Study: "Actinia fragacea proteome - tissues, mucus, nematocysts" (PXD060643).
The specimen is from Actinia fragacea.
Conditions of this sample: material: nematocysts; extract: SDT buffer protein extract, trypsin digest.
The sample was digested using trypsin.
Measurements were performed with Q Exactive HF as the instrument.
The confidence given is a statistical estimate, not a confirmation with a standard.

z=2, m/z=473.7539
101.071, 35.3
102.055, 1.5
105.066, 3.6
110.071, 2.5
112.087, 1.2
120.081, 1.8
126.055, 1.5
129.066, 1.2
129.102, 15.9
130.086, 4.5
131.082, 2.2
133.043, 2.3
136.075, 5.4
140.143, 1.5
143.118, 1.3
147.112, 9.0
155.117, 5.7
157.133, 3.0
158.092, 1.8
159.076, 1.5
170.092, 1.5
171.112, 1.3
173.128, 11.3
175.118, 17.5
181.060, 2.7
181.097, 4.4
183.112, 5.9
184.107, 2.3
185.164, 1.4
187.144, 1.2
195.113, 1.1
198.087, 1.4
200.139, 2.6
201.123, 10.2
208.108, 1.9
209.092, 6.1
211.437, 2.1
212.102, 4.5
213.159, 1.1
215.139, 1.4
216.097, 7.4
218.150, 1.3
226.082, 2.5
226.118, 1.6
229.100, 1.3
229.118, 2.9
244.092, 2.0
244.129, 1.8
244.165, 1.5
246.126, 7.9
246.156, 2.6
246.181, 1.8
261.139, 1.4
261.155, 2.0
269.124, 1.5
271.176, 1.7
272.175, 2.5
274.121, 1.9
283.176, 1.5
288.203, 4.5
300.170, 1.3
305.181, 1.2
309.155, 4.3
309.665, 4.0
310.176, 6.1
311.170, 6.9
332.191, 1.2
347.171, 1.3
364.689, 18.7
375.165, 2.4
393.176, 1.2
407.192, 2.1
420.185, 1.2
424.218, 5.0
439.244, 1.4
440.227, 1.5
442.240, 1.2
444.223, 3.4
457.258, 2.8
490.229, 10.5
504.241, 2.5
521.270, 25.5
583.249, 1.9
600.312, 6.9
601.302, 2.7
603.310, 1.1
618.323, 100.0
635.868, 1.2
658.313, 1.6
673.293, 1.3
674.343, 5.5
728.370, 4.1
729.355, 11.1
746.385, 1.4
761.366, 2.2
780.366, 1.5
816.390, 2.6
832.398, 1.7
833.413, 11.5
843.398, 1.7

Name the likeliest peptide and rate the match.
LSQPPNYK, probability 99%

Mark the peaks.
- y5, 618.32
- imm(Q), 101.07
- y4, 521.27
- y1-H2O, 129.10
- y7, 833.41
- a2, 173.13
- y6-NH3, 729.36
- b2, 201.12
- y1, 147.11
- SQ internal, 216.10
- b3-H2O, 311.17
- y2, 310.18
- b2-H2O, 183.11
- imm(Y), 136.08
- y3, 424.22
- y1-NH3, 130.09
- PN internal, 212.10
- PPN internal, 309.16
- y5^2+, 309.67
- y5-NH3, 601.30
- y7-NH3, 816.39
- y4-NH3, 504.24
- PNY internal, 375.17
- PN-CO internal, 184.11
- y3-NH3, 407.19
- QP internal, 226.12
- SQ-H2O internal, 198.09
- y4^2+, 261.14
- y6, 746.39
- PP internal, 195.11

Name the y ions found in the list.
y1, y2, y3, y4, y5, y6 and y7.

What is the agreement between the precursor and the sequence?
The error is +1.3 ppm relative to the theoretical m/z of 473.7533.

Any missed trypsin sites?
None were missed.

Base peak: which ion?
m/z 618.323 represents y5, namely the last 5 residues (PPNYK), charge 1+.